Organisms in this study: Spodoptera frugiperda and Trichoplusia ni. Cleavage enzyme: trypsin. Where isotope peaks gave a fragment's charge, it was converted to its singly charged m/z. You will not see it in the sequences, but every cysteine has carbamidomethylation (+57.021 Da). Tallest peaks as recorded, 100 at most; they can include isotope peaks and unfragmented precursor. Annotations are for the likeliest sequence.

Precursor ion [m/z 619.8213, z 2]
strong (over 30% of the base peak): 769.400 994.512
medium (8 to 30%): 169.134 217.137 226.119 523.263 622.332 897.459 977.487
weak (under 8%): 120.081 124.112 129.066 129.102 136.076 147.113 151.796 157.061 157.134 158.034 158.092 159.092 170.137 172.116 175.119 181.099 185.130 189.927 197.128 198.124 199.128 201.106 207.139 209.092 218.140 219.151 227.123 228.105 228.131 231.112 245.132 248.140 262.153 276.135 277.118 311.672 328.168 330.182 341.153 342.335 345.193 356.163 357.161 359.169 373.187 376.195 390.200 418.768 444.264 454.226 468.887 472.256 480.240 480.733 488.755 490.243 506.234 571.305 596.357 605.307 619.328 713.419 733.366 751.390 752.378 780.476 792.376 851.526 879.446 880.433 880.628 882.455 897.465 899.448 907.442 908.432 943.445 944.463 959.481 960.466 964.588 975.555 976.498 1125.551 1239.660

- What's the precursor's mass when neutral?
  1237.628 Da, from (m/z − 1.00728) × 2.

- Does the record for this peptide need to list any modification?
  The answer is no.

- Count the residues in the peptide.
  It has 10 residues.

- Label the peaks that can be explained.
  y1 = 175.119; y2 = 262.153; y3 = 376.195; y4 = 523.263; y5 = 622.332; y5^2 = 311.672; y6 = 769.400; y7 = 897.459; y8 = 994.512; y9 = 1125.551; b2 = 245.132; b8 = 977.487; y1-NH3 = 158.092; y3-NH3 = 359.169; y4-NH3 = 506.234; y5-NH3 = 605.307; y6-H2O = 751.390; y6-NH3 = 752.378; y7-H2O = 879.446; y7-NH3 = 880.433; y8-H2O = 976.498; y8-H2O^2 = 488.755; b8-H2O = 959.481; b8-NH3 = 960.466; a2 = 217.137; internal PQ-CO = 198.124; internal PQ = 226.119; internal QF-CO = 248.140; internal QF = 276.135; internal MPQ = 357.161; internal PQF = 373.187; internal PQFV = 472.256; internal PQFVF = 619.328; internal PQFVFN = 733.366; F immonium = 120.081; internal PQ-CO isotope = 199.128; a2 isotope = 218.140; internal PQ isotope = 227.123

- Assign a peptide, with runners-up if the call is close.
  {"IMPQFVFNSR": "99%"}

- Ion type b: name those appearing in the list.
  b2 and b8.

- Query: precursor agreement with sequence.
  The m/z calculates to 619.8212, so the error is +0.2 ppm.

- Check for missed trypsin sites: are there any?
  It has none.